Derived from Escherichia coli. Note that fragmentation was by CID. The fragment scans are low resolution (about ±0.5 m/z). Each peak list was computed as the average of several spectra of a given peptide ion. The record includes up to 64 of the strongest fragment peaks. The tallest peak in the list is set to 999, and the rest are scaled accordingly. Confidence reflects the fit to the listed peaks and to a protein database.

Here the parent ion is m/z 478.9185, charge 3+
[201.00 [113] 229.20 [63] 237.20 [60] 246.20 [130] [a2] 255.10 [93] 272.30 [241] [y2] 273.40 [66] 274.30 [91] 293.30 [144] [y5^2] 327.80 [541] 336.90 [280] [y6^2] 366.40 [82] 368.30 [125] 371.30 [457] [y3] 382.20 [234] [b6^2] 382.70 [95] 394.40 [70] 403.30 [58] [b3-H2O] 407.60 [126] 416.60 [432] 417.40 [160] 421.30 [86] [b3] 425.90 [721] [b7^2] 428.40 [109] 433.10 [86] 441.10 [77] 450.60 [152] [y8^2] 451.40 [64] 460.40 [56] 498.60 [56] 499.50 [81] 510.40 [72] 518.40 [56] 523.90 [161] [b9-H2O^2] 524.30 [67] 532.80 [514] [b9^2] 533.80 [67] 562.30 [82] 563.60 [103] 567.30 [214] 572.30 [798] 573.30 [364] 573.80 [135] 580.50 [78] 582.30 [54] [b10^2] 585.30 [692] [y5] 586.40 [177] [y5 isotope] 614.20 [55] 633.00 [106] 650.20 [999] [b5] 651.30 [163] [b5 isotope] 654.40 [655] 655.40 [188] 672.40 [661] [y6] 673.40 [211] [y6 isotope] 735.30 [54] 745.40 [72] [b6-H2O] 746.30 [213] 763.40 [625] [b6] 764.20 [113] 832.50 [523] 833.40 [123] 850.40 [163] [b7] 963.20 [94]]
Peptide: C[Carbamidomethyl]IFDNISLTVPR
Reliability: near certain
Other candidates: n/a
Chemical formula: C63H103N17O19S
Intensity explained: 51%
Protein: Intermembrane phospholipid transport system ATP-binding protein MlaF (mlaF, P63386)